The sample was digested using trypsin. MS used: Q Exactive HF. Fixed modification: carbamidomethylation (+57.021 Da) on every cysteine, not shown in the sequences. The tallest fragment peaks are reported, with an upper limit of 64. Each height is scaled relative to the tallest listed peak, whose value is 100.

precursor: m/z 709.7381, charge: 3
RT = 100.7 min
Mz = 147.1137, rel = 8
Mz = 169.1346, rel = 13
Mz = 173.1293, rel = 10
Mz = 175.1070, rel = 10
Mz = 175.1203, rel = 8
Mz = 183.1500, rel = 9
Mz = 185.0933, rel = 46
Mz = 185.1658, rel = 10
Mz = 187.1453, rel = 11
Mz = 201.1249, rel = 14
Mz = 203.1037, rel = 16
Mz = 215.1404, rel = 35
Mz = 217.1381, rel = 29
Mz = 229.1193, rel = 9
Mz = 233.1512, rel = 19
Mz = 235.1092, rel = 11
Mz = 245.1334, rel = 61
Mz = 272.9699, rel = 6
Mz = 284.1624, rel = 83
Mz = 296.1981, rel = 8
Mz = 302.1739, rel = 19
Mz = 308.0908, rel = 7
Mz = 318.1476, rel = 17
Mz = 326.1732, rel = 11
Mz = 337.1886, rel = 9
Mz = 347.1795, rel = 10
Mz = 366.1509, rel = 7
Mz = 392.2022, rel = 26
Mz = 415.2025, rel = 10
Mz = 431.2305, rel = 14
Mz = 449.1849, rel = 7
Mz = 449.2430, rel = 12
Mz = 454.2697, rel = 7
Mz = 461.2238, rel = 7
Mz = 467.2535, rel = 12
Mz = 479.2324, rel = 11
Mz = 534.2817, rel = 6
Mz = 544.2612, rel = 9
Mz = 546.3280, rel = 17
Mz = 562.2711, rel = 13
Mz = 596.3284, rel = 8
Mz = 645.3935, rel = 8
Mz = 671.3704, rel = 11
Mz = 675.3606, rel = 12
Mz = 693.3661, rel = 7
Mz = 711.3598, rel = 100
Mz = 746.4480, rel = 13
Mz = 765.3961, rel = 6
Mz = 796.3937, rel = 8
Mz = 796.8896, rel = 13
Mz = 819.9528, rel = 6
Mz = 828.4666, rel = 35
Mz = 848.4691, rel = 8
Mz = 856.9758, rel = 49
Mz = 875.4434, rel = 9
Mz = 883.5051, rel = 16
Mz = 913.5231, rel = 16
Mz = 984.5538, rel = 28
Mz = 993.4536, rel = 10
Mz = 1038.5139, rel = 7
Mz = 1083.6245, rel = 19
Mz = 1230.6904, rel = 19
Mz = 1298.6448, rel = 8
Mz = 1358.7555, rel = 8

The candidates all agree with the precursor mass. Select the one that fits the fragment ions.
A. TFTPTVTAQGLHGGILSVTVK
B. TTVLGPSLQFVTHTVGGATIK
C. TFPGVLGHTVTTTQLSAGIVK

B. Matched b and y ions by option: 1 for A, 16 for B and 1 for C.

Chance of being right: 99%
Peak labels: 147.1137 -> y(1), 173.1293 -> internal TV-28, 175.1070 -> a(2), 185.0933 -> b(2)-18, 187.1453 -> internal TI-28, 201.1249 -> internal TV, 203.1037 -> b(2), 215.1404 -> internal TI, 284.1624 -> b(3)-18, 302.1739 -> b(3), 454.2697 -> b(5)-18, 546.3280 -> y(6), 645.3935 -> y(7), 671.3704 -> y(13)-17(2+), 746.4480 -> y(8), 819.9528 -> b(16)(2+), 828.4666 -> y(16)(2+), 848.4691 -> b(17)(2+), 856.9758 -> y(17)(2+), 883.5051 -> y(9), 913.5231 -> y(18)(2+), 984.5538 -> y(10), 1083.6245 -> y(11), 1230.6904 -> y(12), 1358.7555 -> y(13)